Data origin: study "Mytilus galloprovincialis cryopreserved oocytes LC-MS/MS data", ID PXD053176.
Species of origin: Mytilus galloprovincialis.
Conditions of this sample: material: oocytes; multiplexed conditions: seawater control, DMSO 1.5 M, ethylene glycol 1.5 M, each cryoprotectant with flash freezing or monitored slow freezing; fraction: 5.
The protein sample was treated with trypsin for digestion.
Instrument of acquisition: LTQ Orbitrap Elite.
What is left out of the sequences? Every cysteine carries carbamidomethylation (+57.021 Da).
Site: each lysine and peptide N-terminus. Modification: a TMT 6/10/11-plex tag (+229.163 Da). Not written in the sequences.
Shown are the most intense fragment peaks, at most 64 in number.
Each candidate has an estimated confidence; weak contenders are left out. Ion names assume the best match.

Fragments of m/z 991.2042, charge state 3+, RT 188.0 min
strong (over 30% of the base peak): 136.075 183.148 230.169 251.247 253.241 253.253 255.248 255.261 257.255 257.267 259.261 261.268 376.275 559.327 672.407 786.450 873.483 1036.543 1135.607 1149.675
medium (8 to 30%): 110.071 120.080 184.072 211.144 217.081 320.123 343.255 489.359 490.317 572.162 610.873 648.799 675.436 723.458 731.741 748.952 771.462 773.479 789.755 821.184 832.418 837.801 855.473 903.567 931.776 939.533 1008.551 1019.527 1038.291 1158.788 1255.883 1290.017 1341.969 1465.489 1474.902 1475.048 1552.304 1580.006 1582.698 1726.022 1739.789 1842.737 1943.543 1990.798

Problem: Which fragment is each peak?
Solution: y1 at 376.275, y2 at 489.359, y4 at 723.458, y6 at 939.533, y8 at 1149.675, b1 at 343.255, b3 at 559.327, b4 at 672.407, b5 at 786.450, b6 at 873.483, b7 at 1036.543, b8 at 1135.607, b6-H2O at 855.473, b7-NH3 at 1019.527, a7 at 1008.551, immonium F at 120.080, immonium Y at 136.075, whole tag at 230.169

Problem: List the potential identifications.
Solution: LSELNSYVPISSSTDPLSESFLK
P(correct): 99%
Runners-up: none

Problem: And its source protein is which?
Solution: E1 ubiquitin-activating enzyme (MGAL_10B049942, A0A8B6GA17), residues 149 to 171.

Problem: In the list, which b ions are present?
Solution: b1, b3, b4, b5, b6, b7 and b8.

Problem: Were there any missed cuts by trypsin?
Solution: No, none.

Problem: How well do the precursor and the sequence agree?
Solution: m/z (calc) = 991.2021; error = +2.2 ppm.